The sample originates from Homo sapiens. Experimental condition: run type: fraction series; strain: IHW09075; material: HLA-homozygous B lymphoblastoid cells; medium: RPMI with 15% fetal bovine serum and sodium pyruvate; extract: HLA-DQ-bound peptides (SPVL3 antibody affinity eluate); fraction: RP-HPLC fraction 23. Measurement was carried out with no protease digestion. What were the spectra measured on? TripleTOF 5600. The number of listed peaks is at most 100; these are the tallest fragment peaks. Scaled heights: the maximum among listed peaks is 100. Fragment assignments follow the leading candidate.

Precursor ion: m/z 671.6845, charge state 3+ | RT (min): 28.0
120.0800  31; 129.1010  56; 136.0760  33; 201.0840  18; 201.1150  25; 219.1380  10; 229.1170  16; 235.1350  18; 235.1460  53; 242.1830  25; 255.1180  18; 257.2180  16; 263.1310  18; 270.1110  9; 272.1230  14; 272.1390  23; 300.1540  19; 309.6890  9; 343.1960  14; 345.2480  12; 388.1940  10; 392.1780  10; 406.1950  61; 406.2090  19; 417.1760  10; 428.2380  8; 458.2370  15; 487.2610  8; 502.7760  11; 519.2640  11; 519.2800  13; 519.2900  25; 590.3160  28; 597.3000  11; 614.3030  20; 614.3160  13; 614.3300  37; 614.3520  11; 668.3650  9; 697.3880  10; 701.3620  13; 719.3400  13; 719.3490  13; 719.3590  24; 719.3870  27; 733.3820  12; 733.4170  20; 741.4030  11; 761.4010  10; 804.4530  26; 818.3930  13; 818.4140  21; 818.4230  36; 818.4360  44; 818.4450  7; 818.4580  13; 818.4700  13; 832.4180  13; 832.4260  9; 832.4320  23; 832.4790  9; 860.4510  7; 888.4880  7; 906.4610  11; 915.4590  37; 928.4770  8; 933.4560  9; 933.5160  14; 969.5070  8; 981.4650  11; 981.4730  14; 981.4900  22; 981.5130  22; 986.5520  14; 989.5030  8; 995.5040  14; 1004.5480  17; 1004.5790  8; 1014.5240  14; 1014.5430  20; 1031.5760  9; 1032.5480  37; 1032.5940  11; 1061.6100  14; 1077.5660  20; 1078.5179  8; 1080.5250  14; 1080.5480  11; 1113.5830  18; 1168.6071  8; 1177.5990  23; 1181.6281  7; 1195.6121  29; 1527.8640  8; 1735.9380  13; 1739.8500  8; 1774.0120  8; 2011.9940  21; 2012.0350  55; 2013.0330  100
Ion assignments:
406.1950	y4
519.2800	y5 +I
590.3160	y6 +A
719.3590	y7 +E
818.4230	y8 +V
981.4900	y9 +Y
1080.5480	y10 +V
272.1390	b2 +DR
614.3300	b5 +VKD
761.4010	b6 +F
832.4320	b7 +A
1032.5480	b9 +TV
1195.6121	b10 +Y
1735.9380	b15
969.5070	b17^2 +DS
597.3000	b5-NH3
915.4590	b8-H2O
458.2370	b8-H2O^2
1014.5430	b9-H2O
1177.5990	b10-H2O
1004.5480	a9
2013.0330	p
300.1540	int. VEA
343.1960	int. VKD
392.1780	int. YVE
120.0800	imm. F
136.0760	imm. Y
Shortlist: {"DRVKDFATVYVEAIKDSG": 0.99}
Modifications: none; Molecular formula: C89H141N23O30; Error: +5.1 ppm; Share of listed intensity explained: 38%; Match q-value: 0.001; Measured neutral mass: 2012.032 Da; Residues the ladder does not order: D1-R2, V3-D5, D16-S17